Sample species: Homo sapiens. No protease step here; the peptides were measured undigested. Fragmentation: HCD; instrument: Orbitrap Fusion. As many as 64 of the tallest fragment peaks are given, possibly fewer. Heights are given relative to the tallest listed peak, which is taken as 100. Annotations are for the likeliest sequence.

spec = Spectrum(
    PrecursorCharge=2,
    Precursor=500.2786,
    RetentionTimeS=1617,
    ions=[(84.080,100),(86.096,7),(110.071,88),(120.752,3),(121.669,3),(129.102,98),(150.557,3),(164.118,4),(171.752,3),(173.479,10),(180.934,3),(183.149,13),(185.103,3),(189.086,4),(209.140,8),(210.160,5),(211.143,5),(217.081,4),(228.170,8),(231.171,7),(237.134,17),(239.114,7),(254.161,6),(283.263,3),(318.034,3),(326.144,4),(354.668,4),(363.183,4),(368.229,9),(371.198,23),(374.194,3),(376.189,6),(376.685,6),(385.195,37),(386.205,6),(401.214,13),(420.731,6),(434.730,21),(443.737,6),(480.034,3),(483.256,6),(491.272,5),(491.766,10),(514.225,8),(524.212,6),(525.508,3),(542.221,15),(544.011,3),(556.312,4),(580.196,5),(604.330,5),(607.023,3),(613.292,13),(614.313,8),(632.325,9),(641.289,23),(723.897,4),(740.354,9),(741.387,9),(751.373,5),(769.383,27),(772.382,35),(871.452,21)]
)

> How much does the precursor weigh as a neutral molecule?
Result 998.543 Da; calc: (m/z − 1.00728) × 2.

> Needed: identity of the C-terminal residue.
Leucine or isoleucine (L/I).

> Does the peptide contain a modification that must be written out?
No reportable modification.

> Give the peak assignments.
84.080 → imm K-17
86.096 → imm L/I
110.071 → imm H
189.086 → internal ST
209.140 → internal HV-28
210.160 → b2-18
211.143 → b2-17
217.081 → internal SE
228.170 → b2
231.171 → y2
237.134 → internal HV
239.114 → internal TH
326.144 → internal STH
368.229 → y3
376.189 → b7-18^2+
376.685 → b7-17^2+
385.195 → b7^2+
434.730 → b8^2+
491.272 → prec-18^2+
491.766 → prec-17^2+
556.312 → y5
604.330 → a6
614.313 → b6-18
632.325 → b6
741.387 → a7
751.373 → b7-18
769.383 → b7
772.382 → y7
871.452 → y8

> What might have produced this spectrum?
KVSESTHVL
Match confidence: very strong, 99%